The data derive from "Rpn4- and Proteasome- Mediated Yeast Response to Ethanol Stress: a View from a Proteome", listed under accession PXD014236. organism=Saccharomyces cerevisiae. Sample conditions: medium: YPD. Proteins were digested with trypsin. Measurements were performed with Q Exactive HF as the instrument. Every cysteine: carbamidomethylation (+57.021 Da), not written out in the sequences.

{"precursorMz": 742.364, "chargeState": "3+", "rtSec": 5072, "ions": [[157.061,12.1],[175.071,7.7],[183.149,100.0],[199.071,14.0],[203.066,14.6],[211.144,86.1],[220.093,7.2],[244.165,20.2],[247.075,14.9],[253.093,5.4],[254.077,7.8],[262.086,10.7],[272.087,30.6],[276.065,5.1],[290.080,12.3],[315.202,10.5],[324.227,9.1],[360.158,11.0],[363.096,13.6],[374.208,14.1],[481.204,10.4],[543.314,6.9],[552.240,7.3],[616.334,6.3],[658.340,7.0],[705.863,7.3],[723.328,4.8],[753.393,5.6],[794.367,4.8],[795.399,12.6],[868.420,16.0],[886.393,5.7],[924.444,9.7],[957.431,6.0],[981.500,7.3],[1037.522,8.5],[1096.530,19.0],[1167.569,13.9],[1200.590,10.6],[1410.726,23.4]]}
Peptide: SDCEPIIPLYLEHDIDAPK [0.99]
Chemical formula: C99H153N23O33S | Cleavages seen: 11 of 18 | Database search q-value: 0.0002 | Protein: Asparagine synthetase [glutamine-hydrolyzing] 2 (ASN2, P49090) | Observed mass: 2224.070 Da | Order not shown by the fragments: S1-D2, E4-I7, P8-L9, I15-D16, P18-K19
Assigned peaks:
175.071 → a2
203.066 → b2
244.165 → y2
315.202 → y3
324.227 → internal PII
363.096 → b3
374.208 → internal PLY
481.204 → internal HDID
543.314 → y5
616.334 → internal PLYLE
658.340 → y6
705.863 → y12(2+)
753.393 → internal PLYLEH
795.399 → y7
924.444 → y8
1037.522 → y9
1200.590 → y10
1410.726 → y12